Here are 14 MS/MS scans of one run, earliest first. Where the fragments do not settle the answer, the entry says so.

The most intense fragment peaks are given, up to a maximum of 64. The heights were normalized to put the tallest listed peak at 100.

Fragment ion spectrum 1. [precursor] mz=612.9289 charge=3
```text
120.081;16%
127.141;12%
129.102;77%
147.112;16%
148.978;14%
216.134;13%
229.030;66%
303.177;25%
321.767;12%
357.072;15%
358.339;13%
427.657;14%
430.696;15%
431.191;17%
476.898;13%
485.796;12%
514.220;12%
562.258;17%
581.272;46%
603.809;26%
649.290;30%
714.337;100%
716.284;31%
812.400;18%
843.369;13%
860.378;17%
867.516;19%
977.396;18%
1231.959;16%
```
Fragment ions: 120.081 -> imm(F) | 303.177 -> y2 | 430.696 -> y8 2+ | 514.220 -> b5 | 562.258 -> y5 | 649.290 -> y6 | 716.284 -> b7 | 860.378 -> y8 | 977.396 -> b9
Best hit: STSHTSDFNPNSGSDQR - 90%
Intensity explained: 25%; Bond coverage: 6 of 16

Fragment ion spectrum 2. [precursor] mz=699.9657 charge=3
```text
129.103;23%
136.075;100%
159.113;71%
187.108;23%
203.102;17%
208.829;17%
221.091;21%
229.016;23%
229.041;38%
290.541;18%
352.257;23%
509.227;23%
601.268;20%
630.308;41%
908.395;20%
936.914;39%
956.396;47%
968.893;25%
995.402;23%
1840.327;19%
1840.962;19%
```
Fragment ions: 129.103 -> y1-H2O | 136.075 -> imm(Y) | 159.113 -> a2 | 187.108 -> b2 | 630.308 -> y5 | 956.396 -> y17 2+ | 995.402 -> b9
Best hit: SVYSDRGDDSPDSSPEEQK - 60%

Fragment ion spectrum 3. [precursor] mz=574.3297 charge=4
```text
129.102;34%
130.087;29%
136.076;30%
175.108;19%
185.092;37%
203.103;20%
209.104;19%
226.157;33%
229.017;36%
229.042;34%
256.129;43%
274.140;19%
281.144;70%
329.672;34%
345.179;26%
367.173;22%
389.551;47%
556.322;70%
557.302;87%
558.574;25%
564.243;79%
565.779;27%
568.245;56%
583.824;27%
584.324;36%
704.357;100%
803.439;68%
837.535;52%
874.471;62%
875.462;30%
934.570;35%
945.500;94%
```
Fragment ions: 129.102 -> y1-H2O | 130.087 -> y1-NH3 | 209.104 -> b2 | 256.129 -> internal GTP | 281.144 -> b6 2+ | 329.672 -> b7 2+ | 367.173 -> b4 | 389.551 -> b12 3+ | 556.322 -> y11-NH3 2+ | 583.824 -> b12 2+ | 584.324 -> b12 2+ 13C | 837.535 -> y8 | 934.570 -> y9
Best hit: AHGTPPPVSPKPPPPPTAPKPVK - 90%
Intensity explained: 37%; Bond coverage: 7 of 22

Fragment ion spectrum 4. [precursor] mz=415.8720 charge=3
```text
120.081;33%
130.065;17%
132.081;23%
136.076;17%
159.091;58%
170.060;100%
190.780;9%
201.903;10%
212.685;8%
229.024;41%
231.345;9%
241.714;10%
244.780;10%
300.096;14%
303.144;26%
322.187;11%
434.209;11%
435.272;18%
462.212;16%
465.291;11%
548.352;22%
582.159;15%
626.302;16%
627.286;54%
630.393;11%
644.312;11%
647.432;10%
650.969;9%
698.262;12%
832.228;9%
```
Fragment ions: 120.081 -> imm(F) | 300.096 -> b5 2+ | 322.187 -> y2 | 435.272 -> y3 | 548.352 -> y4 | 630.393 -> y5-NH3 | 647.432 -> y5 | 698.262 -> b6
Best hit: C[+57.0215]GEHDVLIFR - 90%
Intensity explained: 21%; Bond coverage: 4 of 9

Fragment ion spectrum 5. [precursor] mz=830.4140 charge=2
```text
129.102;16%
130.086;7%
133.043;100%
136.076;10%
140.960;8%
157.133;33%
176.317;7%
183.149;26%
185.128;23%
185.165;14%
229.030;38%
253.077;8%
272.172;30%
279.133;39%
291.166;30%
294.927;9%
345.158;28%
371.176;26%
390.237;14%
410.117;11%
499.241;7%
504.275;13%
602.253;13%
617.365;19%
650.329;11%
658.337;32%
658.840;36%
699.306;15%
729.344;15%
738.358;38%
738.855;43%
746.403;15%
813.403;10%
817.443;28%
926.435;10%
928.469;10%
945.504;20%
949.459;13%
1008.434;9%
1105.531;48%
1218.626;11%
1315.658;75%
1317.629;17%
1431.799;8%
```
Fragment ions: 129.102 -> y1-H2O | 130.086 -> y1-NH3 | 133.043 -> imm(C(cam)) | 157.133 -> a2 | 185.128 -> b2 | 291.166 -> y3 | 345.158 -> b3 | 371.176 -> internal IC[+57.0215]P | 390.237 -> y4 | 504.275 -> y5 | 617.365 -> y6 | 658.337 -> y12 2+ | 658.840 -> y12 2+ 13C | 729.344 -> y13-H2O 2+ | 738.358 -> y13 2+ | 738.855 -> y13 2+ 13C | 746.403 -> y7 | 817.443 -> y8 | 928.469 -> y9-NH3 | 945.504 -> y9 | 1105.531 -> y10 | 1218.626 -> y11 | 1315.658 -> y12
Best hit: AIC[+57.0215]PLC[+57.0215]QAELNVGSK - 99%
Intensity explained: 68%; Bond coverage: 11 of 14

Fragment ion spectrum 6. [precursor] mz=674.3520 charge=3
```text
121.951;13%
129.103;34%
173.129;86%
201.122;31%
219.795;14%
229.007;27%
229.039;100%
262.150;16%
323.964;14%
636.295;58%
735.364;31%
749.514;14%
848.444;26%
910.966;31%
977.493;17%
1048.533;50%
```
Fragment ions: 173.129 -> a2 | 201.122 -> b2 | 262.150 -> y2 | 636.295 -> y6 | 735.364 -> y7 | 848.444 -> y8 | 910.966 -> y17 2+ | 977.493 -> y9 | 1048.533 -> y10
Best hit: SLSTVEDLKAEIVSASESR - 90%
Intensity explained: 62%; Bond coverage: 7 of 18

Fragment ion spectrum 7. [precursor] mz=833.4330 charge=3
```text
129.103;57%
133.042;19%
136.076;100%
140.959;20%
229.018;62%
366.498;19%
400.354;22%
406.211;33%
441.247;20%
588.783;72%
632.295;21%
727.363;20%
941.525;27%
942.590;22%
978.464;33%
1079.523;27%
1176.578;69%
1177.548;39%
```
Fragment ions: 129.103 -> y1-H2O | 136.076 -> imm(Y) | 406.211 -> y3 | 588.783 -> y10 2+ | 632.295 -> y11 2+ | 978.464 -> y8 | 1079.523 -> y9 | 1176.578 -> y10
Best hit: VYKLPTAVSLYSPTDEQSIMQK - 60%

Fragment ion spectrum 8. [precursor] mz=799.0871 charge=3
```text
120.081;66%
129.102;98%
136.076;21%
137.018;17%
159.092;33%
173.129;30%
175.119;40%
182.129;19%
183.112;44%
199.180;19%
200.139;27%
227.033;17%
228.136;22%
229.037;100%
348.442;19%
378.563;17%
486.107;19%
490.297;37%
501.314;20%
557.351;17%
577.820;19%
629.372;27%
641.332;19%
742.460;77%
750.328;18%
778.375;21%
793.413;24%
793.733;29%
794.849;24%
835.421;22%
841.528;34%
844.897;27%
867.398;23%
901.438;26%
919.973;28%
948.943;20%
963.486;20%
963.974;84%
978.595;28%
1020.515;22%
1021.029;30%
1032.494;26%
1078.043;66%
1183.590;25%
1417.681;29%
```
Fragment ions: 175.119 -> y1 | 501.314 -> y4 | 629.372 -> y5 | 742.460 -> y6 | 793.413 -> precursor-NH3 3+ | 841.528 -> y7 | 919.973 -> y16 2+ | 963.486 -> y17 2+ | 978.595 -> y8 | 1417.681 -> b13
Best hit: KLDLSGLTDDETEHVLQVVQR - 90%
Intensity explained: 23%; Bond coverage: 8 of 20

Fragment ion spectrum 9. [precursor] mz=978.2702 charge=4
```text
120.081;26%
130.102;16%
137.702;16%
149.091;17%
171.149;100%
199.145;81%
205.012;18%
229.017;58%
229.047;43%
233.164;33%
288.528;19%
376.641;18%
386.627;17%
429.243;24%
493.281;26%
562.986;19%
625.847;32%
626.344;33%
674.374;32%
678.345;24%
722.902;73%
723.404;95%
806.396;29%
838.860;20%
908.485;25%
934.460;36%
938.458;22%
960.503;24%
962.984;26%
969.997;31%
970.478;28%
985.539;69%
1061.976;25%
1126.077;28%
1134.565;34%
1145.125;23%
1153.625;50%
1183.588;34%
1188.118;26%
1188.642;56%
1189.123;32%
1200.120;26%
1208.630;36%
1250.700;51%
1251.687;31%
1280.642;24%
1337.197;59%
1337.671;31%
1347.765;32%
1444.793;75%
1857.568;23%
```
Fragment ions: 171.149 -> a2 | 199.145 -> b2 | 493.281 -> y10 2+ | 625.847 -> y13 2+ | 626.344 -> y13 2+ 13C | 674.374 -> y14 2+ | 722.902 -> y15 2+ | 723.404 -> b7-H2O | 985.539 -> y10 | 1153.625 -> y12 | 1188.118 -> y24 2+ | 1250.700 -> y13 | 1347.765 -> y14 | 1444.793 -> y15
Best hit: VVETIQAQLLSTHDPPAAQHLSEPPPPAPGLSWGAGLK - 60%

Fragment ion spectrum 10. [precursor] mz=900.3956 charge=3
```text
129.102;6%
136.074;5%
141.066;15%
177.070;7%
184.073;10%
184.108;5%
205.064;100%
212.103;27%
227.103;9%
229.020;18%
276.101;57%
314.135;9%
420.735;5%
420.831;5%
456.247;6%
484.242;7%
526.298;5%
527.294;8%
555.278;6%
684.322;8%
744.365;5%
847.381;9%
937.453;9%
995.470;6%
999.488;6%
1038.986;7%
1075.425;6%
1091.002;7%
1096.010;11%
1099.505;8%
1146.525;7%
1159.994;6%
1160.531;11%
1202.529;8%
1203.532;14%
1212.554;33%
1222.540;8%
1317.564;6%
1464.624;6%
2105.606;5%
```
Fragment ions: 136.074 -> imm(Y) | 141.066 -> b2-CH4SO | 177.070 -> a2 | 205.064 -> b2 | 212.103 -> b3-CH4SO | 227.103 -> internal PE | 276.101 -> b3 | 314.135 -> internal PES | 484.242 -> internal PESGL | 555.278 -> internal PESGLA | 1091.002 -> y20-NH3 2+ | 1099.505 -> y20 2+ | 1202.529 -> y11 | 1203.532 -> y22-H2O 2+ | 1212.554 -> y22 2+ | 1317.564 -> y12 | 1464.624 -> y13
Best hit: M[+15.9949]GAPESGLAEYLFDKHTLGDSDNES - 90%
Intensity explained: 65%; Bond coverage: 6 of 24

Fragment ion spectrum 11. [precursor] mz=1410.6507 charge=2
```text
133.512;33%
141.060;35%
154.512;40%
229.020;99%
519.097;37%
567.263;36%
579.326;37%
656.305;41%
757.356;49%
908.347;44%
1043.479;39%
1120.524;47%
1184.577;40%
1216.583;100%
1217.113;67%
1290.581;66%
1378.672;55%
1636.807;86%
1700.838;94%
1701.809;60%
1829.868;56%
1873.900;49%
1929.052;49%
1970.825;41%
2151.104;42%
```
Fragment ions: 656.305 -> b6 | 757.356 -> b7 | 1184.577 -> y22-CH4SO 2+ | 1216.583 -> y22 2+ | 1290.581 -> y11 | 1636.807 -> y15-CH4SO | 1700.838 -> y15 | 1701.809 -> b16 | 1829.868 -> y16
Best hit: IC[+57.0215]DPGLTSFEPEALGNLVEGM[+15.9949]DFHR - 90%
Intensity explained: 44%; Bond coverage: 7 of 24

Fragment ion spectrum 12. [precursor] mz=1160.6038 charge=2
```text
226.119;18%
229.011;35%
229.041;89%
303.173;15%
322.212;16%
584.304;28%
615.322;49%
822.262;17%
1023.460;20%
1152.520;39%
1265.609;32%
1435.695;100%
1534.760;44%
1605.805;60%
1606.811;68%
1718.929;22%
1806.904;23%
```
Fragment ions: 303.173 -> y3 | 584.304 -> b7-H2O | 615.322 -> y6 | 1023.460 -> y9 | 1152.520 -> y10 | 1265.609 -> y11 | 1435.695 -> y13 | 1534.760 -> y14 | 1605.805 -> y15 | 1606.811 -> y15 13C
Best hit: SSGVALSIAVGLLEC[+57.0215]TFPNTGAR - 90%
Intensity explained: 67%; Bond coverage: 8 of 22

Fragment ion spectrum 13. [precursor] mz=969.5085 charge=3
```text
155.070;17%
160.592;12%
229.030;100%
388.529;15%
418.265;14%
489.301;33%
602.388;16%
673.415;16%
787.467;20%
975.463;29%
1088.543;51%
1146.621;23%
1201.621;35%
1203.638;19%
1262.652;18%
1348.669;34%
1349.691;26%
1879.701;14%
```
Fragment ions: 418.265 -> y4 | 489.301 -> y5 | 602.388 -> y6 | 673.415 -> y7 | 787.467 -> y8 | 975.463 -> b9 | 1088.543 -> b10 | 1146.621 -> y11 | 1201.621 -> b11 | 1348.669 -> y13
Best hit: AVFDANNKDILLMLSDMDINAIAGTLK - 90%
Intensity explained: 55%; Bond coverage: 10 of 26

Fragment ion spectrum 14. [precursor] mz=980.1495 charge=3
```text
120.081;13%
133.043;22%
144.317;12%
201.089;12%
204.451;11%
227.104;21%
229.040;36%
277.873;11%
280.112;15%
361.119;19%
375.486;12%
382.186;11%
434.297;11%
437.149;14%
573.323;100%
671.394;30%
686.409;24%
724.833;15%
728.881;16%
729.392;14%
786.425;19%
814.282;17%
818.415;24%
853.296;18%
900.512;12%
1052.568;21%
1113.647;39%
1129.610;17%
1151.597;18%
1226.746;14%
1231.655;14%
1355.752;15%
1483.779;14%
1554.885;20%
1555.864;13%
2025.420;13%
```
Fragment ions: 120.081 -> imm(F) | 133.043 -> imm(C(cam)) | 201.089 -> b2 | 361.119 -> b3 | 437.149 -> internal EC[+57.0215]F | 671.394 -> y5 | 786.425 -> y6 | 1113.647 -> y9 | 1151.597 -> y20 2+ | 1226.746 -> y10 | 1554.885 -> y13
Best hit: AEC[+57.0215]FESLSAM[+15.9949]ELAEQITLLDHVIFR - 90%
Intensity explained: 31%; Bond coverage: 8 of 24

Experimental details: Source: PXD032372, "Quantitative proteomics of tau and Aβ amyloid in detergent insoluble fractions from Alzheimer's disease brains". The sample under study is from Homo sapiens. The sample: material: frontal cortex; clinical group: Alzheimer's disease. enzyme=trypsin. Instrument: Orbitrap Eclipse, HCD.